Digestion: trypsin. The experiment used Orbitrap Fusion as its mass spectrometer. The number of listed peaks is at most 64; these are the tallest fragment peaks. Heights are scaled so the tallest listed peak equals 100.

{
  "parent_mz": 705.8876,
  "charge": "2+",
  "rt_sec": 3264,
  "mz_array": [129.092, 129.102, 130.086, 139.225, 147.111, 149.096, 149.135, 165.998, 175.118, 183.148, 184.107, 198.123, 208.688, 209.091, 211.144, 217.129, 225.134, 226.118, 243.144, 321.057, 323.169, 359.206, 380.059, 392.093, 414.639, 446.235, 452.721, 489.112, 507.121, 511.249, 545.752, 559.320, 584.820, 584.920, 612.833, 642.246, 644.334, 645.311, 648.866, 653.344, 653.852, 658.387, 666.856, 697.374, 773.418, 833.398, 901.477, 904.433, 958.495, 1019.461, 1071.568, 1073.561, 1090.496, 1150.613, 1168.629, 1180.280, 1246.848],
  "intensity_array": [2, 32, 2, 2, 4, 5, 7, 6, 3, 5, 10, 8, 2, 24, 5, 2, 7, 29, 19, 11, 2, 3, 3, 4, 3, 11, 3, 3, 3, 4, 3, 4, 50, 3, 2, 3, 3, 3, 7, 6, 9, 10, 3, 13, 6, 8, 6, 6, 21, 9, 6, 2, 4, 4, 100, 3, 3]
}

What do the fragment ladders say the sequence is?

Charge 2+ and m/z 705.8876 put the neutral mass of the precursor at 1409.761 Da.

y series read C-terminus first; origin at water plus a proton (19.018):
y1 175.118: +156.100 = R
y3 359.206: +184.088 = perhaps P + S (order unknown)
y4 446.235: +87.029 = S
y5 559.320: +113.085 = L/I
y6 658.387: +99.067 = V
y7 773.418: +115.031 = D
y8 901.477: +128.059 = Q
y9 958.495: +57.018 = G
y10 1071.568: +113.073 = L/I
y11 1168.629: +97.061 = P
MH+ exceeds the last y ion by 242.14, corresponding to perhaps E + L/I, or K + N (order unknown)

Combined: {242.14}PLGQDVLS{184.088}R. These steps give only the mass of each gap. L stands for leucine or isoleucine, which have the same mass.

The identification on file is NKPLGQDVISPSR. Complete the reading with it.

242.14: NK, 242.138 by calculation
184.088: PS, 184.085 by calculation
The peptide's calculated mass is 1409.763 Da.

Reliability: 0.99
Peak identities:
m/z 175.118: y1
m/z 359.206: y3
m/z 446.235: y4
m/z 559.320: y5
m/z 658.387: y6
m/z 773.418: y7
m/z 901.477: y8
m/z 958.495: y9
m/z 1071.568: y10
m/z 1168.629: y11
m/z 584.820: y11 2+
m/z 648.866: y12 2+
m/z 243.144: b2
m/z 1150.613: y11-H2O
m/z 225.134: b2-H2O
m/z 226.118: b2-NH3
m/z 323.169: b3-NH3
m/z 697.374: precursor-NH3 2+
m/z 183.148: int PL-CO
m/z 211.144: int PL
m/z 511.249: int PLGQD